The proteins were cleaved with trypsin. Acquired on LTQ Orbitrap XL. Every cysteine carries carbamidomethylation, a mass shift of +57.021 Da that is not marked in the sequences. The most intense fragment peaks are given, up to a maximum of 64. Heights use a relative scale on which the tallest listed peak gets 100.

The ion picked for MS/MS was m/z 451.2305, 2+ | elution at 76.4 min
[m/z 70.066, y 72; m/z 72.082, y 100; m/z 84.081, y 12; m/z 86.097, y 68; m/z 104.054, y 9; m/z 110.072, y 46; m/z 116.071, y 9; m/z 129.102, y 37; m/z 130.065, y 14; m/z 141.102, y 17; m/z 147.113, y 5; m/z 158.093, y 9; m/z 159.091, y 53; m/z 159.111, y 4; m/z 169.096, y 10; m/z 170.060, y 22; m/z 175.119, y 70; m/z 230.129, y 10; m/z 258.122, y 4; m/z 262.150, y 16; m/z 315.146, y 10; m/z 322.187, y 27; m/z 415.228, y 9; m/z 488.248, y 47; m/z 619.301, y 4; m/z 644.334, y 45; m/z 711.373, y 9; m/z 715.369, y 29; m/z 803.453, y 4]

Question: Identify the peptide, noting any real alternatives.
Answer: WAGVPESR, 0.99

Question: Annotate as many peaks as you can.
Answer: {"y1": 175.119, "y2": 262.150, "y4": 488.248, "y6": 644.334, "y7": 715.369, "b2": 258.122, "b3": 315.146, "y1-NH3": 158.093, "a2": 230.129, "Imm-P": 70.066, "Imm-V": 72.082, "Imm-W": 159.091}